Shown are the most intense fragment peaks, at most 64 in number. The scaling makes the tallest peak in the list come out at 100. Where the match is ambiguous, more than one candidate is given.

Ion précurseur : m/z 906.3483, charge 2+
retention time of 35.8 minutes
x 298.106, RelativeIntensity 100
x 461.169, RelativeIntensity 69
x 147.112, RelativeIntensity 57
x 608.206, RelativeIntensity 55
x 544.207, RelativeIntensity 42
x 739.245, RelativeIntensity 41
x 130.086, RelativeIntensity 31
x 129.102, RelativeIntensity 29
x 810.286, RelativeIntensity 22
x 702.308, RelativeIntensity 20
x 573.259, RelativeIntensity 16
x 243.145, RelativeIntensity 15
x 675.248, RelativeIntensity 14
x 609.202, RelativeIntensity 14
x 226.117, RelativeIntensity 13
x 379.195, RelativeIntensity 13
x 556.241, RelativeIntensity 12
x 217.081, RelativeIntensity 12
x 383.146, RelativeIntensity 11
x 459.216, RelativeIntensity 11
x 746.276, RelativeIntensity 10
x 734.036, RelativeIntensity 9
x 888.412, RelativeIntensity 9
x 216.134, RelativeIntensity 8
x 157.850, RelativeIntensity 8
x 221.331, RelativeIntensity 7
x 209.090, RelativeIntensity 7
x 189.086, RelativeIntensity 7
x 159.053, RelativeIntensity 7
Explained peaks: y(2) = 298.106; y(3) = 461.169; y(1) = 147.112; y(4) = 608.206; y(4)-CH4SO = 544.207; y(5) = 739.245; y(1)-NH3 = 130.086; y(1)-H2O = 129.102; y(6) = 810.286; b(6) = 702.308; b(5) = 573.259; int NK = 243.145; y(5)-CH4SO = 675.248; b(5)-NH3 = 556.241; b(2) = 217.081; b(4) = 459.216; a(2) = 189.086
Rank 1: SENKNEGQDAMM(ox)YC(triox)K
ID confidence: medium
Other candidates: SENKNEGQDAM(ox)MYC(triox)K - very low
Too few site-determining ions to place the modification firmly.

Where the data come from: Sample: Mus musculus. The peptides come from proteins digested with trypsin.